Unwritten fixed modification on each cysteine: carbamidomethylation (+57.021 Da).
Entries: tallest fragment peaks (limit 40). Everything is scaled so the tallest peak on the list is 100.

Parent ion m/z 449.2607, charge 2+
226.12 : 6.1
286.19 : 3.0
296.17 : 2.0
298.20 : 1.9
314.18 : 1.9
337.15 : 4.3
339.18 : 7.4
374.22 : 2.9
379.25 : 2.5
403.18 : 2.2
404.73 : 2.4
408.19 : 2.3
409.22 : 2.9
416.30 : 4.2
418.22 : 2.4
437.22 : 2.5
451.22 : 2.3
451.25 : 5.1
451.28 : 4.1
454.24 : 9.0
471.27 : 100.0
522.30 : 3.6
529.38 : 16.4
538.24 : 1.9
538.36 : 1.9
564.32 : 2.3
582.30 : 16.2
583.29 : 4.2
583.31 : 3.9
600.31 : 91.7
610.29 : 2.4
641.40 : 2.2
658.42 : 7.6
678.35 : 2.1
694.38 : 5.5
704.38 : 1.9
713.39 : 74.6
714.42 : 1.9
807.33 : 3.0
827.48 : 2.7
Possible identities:
1. ALIEPQAR - near certain, 99%
PTMs: none | Molecular formula: C39H68N12O12 | Calculated mass: 896.5080 Da | Error: -1.2 ppm | Share of listed intensity explained: 73% | Bond coverage: 4 of 7 | Protein: 2-oxoacid ferredoxin oxidoreductase Vor (vor, A0A0H3CCR2) | Residues: 347-354 | Species: Caulobacter vibrioides | Precursor neutral mass: 896.507 Da | Order taken from the database: A1-L2, Q6-R8
Peak labels: 471.27 y4, 600.31 y5, 713.39 y6, 582.30 y5-H2O, 454.24 y4-NH3, 226.12 internal-PQ, 583.29 y5-NH3, 374.22 y3

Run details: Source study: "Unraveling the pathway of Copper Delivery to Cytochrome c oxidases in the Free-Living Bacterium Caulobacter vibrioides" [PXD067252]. The sample under study is from Caulobacter vibrioides NA1000. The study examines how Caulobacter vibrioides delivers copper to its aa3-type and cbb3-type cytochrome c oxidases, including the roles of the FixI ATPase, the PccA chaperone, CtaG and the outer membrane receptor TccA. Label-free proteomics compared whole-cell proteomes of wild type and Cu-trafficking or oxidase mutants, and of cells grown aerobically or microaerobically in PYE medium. Recorded for this sample: strain: NA1000; material: whole cells. Proteins were subjected to digestion with trypsin. These spectra were measured on timsTOF Pro.